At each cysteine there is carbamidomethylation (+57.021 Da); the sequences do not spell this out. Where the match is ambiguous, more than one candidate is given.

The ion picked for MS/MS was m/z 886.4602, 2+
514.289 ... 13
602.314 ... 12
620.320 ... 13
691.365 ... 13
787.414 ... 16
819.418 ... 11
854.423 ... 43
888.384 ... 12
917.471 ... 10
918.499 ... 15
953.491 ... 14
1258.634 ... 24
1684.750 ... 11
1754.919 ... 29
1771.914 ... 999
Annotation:
mz,ion
620.32,y6
691.37,y7 +A
854.42,y8 +Y
953.49,y9 +V
1258.63,y12 +SFA
787.41,y14++ +TK(+86.04)
514.29,b4
819.42,b7 +SFA
918.50,b8 +V
602.31,y6-H2O
1771.91,parent
Candidate: TPTK(+86.04)SFAVYAATATEK
Match confidence: toss-up, 40%

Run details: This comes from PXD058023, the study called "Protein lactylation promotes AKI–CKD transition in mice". The sample analysed here came from Mus musculus. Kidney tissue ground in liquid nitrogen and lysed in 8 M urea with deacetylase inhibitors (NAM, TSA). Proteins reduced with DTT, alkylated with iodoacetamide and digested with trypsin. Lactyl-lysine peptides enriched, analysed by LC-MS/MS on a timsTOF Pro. Recorded for this sample: material: kidney. enzyme=trypsin. Recorded on timsTOF Pro. The software merged each recognised isotope cluster into one peak at charge 1.